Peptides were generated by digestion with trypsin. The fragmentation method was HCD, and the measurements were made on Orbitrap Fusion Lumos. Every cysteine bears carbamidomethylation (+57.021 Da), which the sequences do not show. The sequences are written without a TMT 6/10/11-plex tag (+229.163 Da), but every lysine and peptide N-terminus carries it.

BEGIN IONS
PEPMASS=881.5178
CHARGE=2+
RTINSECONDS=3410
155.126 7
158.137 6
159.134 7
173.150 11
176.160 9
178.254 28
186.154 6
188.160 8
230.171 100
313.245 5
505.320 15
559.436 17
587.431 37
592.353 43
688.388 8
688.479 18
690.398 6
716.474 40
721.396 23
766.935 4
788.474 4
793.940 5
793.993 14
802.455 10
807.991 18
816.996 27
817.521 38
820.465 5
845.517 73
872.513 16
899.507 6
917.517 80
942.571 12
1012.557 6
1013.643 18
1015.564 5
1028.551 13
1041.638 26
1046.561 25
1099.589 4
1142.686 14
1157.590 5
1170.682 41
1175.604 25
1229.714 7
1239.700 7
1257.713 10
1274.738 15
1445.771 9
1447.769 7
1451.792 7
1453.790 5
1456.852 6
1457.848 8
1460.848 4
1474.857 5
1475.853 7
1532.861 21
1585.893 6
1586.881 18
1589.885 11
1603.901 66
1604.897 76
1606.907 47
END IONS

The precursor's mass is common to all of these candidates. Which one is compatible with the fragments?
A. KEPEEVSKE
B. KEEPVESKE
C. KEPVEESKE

Candidate B, KEEPVESKE.

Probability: 0.99
What each peak is:
- whole tag, 230.171
- y_2, 505.320
- a_1, 559.436
- b_1, 587.431
- y_3, 592.353
- a_2, 688.479
- b_2, 716.474
- y_4, 721.396
- y_5-H2O, 802.455
- b_8²⁺, 807.991
- a_3, 817.521
- y_5, 820.465
- b_3, 845.517
- precursor-H2O²⁺, 872.513
- y_6-H2O, 899.507
- y_6, 917.517
- b_4, 942.571
- a_5, 1013.643
- y_7-H2O, 1028.551
- b_5, 1041.638
- y_7, 1046.561
- a_6, 1142.686
- y_8-H2O, 1157.590
- b_6, 1170.682
- y_8, 1175.604
- a_7, 1229.714
- b_7-H2O, 1239.700
- b_7, 1257.713